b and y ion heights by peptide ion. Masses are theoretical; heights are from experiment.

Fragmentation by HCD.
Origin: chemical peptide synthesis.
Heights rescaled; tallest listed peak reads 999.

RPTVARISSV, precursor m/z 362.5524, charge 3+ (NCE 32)
118.086 697 y1
205.118 126 y2
254.161 494 b2
341.211 999 b6²⁺
355.209 594 b3
397.753 105 b7²⁺
441.269 617 b8²⁺
454.277 269 b4
484.785 340 b9²⁺
525.314 255 b5
632.373 520 y6
881.532 128 b8

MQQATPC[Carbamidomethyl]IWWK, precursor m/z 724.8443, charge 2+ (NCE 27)
147.113 82 y1
260.106 634 b2
333.192 169 y2
388.165 265 b3
445.223 109 y6²⁺
459.202 134 b4
519.271 167 y3
560.250 107 b5
595.295 28 y9²⁺
632.355 38 y4
659.324 24 y10²⁺
792.386 25 y5
889.439 999 y6
990.487 480 y7
1061.524 446 y8
1189.582 556 y9

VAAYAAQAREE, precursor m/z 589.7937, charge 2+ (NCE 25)
148.060 32 y1
171.113 808 b2
242.150 743 b3
277.103 37 y2
316.654 8 y5²⁺
352.172 11 y6²⁺
387.691 33 y7²⁺
405.213 213 b4
433.204 170 y3
451.746 24 b9²⁺
469.222 168 y8²⁺
476.250 174 b5
504.241 327 y4
504.741 165 y9²⁺
516.267 37 b10²⁺
540.259 36 y10²⁺
547.287 74 b6
632.300 391 y5
675.346 47 b7
703.337 844 y6
746.383 24 b8
774.374 999 y7
902.484 58 b9
937.437 462 y8
1008.474 482 y9
1031.527 16 b10
1079.512 132 y10

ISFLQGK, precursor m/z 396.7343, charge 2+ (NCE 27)
147.113 83 y1
201.123 220 b2
204.134 79 y2
296.676 50 y5²⁺
332.193 162 y3
348.192 49 b3
445.277 181 y4
592.345 501 y5
679.377 999 y6